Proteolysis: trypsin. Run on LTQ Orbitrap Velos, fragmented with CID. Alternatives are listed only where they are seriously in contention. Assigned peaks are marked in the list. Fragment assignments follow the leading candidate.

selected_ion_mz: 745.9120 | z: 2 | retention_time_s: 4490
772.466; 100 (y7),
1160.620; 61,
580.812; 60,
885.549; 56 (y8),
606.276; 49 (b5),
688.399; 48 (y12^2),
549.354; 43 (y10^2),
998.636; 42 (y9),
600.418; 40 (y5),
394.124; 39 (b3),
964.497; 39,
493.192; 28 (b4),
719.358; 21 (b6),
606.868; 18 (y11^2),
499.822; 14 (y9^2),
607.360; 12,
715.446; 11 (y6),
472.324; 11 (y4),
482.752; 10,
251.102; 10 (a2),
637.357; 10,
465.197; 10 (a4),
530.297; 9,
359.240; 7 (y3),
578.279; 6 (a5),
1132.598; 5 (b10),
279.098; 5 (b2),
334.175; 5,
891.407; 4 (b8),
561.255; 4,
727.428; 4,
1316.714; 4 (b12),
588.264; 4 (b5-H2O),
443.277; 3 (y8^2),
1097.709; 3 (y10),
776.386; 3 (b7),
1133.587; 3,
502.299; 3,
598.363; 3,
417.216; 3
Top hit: DYDVLIGDKLALR
P(correct): 0.99
Competing matches: none close
Mods: none
Precursor error: -3.1 ppm
Cleavages seen: 11 of 12
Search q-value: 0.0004
Order not shown by the fragments: A11-L12